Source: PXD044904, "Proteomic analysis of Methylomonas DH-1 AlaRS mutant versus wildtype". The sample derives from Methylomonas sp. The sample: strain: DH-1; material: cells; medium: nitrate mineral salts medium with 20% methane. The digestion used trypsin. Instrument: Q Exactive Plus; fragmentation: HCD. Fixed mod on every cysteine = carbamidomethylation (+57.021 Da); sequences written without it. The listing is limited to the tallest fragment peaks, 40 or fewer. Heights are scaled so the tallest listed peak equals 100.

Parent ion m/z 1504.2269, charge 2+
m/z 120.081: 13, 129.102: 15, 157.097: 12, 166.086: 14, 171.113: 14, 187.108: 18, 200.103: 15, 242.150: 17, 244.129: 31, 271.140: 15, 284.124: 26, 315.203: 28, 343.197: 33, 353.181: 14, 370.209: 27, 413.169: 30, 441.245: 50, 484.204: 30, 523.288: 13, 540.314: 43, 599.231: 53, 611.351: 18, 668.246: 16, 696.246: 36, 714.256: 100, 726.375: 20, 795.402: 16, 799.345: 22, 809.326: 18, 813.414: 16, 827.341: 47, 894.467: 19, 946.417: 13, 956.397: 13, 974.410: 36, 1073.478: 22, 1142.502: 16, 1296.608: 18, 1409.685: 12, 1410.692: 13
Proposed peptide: AVAQAVADSVEDGTIPADEADDLFVSVGVF
Probability: 0.90
Other candidates: none
Elemental formula: C132H203N31O49
Precursor mass error: +1.5 ppm
Backbone bonds with an ion: 9 of 29
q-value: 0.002
Protein: 5,6,7,8-tetrahydromethanopterin hydro-lyase (A1356_15645, A0A177N516)
Protein positions: 90-119
Termini: one end was not made by the enzyme
Peak labels:
166.086	y1
171.113	b2
242.150	b3
370.209	b4
441.245	b5
540.314	b6
611.351	b7
726.375	b8
813.414	b9
353.181	b4-NH3
523.288	b6-NH3
795.402	b9-H2O
894.467	b10-H2O
1296.608	b14-H2O
1409.685	b15-H2O
244.129	internal SVG
271.140	internal AQA
284.124	internal PAD
343.197	internal VSVG
413.169	internal PADE
484.204	internal PADEA
599.231	internal PADEAD
120.081	immonium F
1410.692	b15-H2O 13C